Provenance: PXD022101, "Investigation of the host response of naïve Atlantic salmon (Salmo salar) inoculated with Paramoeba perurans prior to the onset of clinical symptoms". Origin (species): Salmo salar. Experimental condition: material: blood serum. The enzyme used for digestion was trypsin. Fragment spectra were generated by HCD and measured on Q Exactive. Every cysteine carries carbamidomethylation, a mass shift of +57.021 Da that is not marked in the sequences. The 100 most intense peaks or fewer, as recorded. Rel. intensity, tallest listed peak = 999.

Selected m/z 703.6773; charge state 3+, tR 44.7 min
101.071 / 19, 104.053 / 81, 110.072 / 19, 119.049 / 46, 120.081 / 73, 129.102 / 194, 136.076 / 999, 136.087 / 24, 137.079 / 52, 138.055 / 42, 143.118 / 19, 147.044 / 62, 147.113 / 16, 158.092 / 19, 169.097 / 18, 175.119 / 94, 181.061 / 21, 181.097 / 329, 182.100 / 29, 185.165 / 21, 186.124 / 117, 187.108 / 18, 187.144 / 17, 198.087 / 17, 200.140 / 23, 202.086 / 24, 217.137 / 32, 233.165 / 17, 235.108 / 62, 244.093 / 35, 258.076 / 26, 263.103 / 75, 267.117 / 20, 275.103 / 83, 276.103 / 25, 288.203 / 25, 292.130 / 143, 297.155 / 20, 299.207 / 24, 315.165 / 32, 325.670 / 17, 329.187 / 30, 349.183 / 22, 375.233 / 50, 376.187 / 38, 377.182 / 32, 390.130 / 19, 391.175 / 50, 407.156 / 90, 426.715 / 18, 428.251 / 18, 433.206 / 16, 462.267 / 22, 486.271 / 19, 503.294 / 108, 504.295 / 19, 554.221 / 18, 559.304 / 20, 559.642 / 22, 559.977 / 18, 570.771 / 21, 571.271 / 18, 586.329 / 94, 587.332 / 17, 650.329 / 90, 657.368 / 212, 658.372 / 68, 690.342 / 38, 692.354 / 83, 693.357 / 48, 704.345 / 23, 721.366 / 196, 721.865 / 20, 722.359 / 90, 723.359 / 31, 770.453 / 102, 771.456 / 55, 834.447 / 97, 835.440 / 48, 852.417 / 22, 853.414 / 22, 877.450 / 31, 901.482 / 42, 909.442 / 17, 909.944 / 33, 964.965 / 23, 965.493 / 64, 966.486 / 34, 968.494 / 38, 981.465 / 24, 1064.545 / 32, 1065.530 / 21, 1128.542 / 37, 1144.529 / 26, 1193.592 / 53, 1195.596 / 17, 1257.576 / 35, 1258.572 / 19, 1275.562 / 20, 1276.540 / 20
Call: YQDFLGKEYMIAM(+15.99)QSLR - very strong
PTMs: oxidation on M13
Theoretical neutral mass: 2108.0071 Da
Error: +1.4 ppm
Intensity explained: 67%
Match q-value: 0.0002
Order not fixed by the main ion series: Y1-Q2, L5-K7
Marked peaks: 101.071 Imm-Q | 104.053 Imm-M | 120.081 Imm-F | 136.076 Imm-Y | 137.079 Imm-Y iso1 | 158.092 y1-NH3 | 175.119 y1 | 186.124 int. GK | 235.108 int. DF-CO | 244.093 int. QD | 263.103 int. DF | 275.103 b2-NH3 | 276.103 int. M(+15.99)Q | 288.203 y2 | 292.130 b2 | 297.155 int. GKE-H2O | 299.207 int. LGK | 315.165 int. GKE | 325.670 y5^2 | 375.233 y3 | 376.187 int. DFL | 390.130 b3-NH3 | 407.156 b3 | 426.715 b7^2 | 428.251 int. LGKE | 433.206 int. DFLG | 486.271 y4-NH3 | 503.294 y4 | 504.295 y4 iso1 | 554.221 b4 | 586.329 y5-CH4SO | 587.332 y5-CH4SO iso1 | 650.329 y5 | 657.368 y6-CH4SO | 658.372 y6-CH4SO iso1 | 721.366 y6 | 770.453 y7-CH4SO | 771.456 y7-CH4SO iso1 | 834.447 y7 | 852.417 b7 | 853.414 b7 iso1 | 877.450 y15-CH4SO^2 | 909.442 y15^2 | 909.944 y15^2 iso1 | 964.965 y16-NH3^2 | 965.493 y8 | 981.465 b8 | 1128.542 y9 | 1144.529 b9 | 1193.592 y10-CH4SO | 1257.576 y10 | 1258.572 y10 iso1 | 1275.562 b10